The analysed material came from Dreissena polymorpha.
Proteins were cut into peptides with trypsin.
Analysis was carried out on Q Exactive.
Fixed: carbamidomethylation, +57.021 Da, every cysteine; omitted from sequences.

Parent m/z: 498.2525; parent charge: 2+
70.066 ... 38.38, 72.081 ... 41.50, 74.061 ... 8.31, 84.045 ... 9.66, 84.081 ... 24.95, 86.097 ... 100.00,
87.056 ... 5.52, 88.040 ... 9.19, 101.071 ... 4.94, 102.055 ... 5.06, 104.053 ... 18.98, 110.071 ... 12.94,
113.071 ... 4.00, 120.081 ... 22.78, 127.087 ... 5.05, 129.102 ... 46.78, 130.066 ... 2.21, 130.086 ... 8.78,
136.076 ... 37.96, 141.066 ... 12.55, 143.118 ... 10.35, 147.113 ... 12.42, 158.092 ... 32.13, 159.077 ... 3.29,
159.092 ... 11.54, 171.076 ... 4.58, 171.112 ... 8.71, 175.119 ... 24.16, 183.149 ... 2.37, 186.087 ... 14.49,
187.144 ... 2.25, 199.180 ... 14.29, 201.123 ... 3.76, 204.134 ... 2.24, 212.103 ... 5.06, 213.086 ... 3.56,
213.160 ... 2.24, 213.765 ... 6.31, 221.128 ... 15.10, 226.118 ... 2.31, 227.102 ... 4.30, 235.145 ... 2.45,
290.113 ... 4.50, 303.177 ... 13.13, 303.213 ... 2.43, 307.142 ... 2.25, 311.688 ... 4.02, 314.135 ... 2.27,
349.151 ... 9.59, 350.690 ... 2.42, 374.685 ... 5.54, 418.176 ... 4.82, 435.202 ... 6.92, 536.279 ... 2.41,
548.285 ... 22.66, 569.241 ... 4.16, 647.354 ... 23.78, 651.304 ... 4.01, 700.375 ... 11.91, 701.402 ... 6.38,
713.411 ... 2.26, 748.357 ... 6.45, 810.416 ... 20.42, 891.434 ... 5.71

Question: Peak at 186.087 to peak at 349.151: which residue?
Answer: Observed difference: 163.064. Matching residue: tyrosine (Y). Residue mass: 163.063.

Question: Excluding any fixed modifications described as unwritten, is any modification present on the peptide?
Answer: The answer is no.

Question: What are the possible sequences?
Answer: NAYVLMER, probability 99%

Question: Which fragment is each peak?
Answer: imm(V) 72.081 | imm(E-H2O) 84.045 | imm(L/I) 86.097 | a1 87.056 | imm(E) 102.055 | imm(M) 104.053 | imm(Y) 136.076 | a2 158.092 | y1 175.119 | b2 186.087 | int(VL) 213.160 | b3 349.151 | y3-NH3 418.176 | y3 435.202 | y4 548.285 | y5 647.354 | y6 810.416

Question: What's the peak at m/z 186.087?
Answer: m/z: 186.087 | Ion: b2 | Description: the first 2 residues (NA), charge 1+